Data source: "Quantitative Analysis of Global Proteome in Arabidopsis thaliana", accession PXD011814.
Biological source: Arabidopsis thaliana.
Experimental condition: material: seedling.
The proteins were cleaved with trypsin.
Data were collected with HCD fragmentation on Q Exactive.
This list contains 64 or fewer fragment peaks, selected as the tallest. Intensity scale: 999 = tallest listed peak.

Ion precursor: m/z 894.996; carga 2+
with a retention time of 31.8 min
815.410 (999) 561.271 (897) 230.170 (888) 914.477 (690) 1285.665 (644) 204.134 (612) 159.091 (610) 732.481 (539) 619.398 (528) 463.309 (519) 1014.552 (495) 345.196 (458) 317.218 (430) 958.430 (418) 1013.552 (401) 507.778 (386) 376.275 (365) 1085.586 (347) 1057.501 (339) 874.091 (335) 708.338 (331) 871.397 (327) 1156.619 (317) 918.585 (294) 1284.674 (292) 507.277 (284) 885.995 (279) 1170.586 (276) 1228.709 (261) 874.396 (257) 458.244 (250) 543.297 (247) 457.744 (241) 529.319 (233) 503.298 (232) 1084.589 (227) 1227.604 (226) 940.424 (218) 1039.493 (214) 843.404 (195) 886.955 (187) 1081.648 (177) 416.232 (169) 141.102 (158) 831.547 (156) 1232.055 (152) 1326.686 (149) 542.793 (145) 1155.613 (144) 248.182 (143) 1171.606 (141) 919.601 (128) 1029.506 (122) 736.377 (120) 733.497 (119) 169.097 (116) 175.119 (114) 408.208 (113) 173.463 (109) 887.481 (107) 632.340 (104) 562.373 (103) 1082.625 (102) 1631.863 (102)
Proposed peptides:
1. (+229.16)-DTDFYSVLGVSK(+229.16) [almost certain]
Modified residues: a TMT 6/10/11-plex tag on the N-terminus and a TMT 6/10/11-plex tag on K12; Molecular formula: C76[13C]8H131N15[15N]2O25; Calculated mass: 1787.9711 Da; Explained intensity: 43%; Precursor neutral mass: 1787.977 Da; Peptide ends: one end was not made by the enzyme
What each peak is: b3 at 561.271; whole tag at 230.170; y5 at 732.481; y4 at 619.398; y2 at 463.309; b1 at 345.196; b6 at 958.430; y1 at 376.275; b7 at 1057.501; b4 at 708.338; b5 at 871.397; y7 at 918.585; p-H2O++ at 885.995; b8 at 1170.586; y9 at 1228.709; b9 at 1227.604; b6-H2O at 940.424; b7-H2O at 1039.493; a5 at 843.404; y8 at 1081.648; y6 at 831.547; b10 at 1326.686; a7 at 1029.506; y3 at 562.373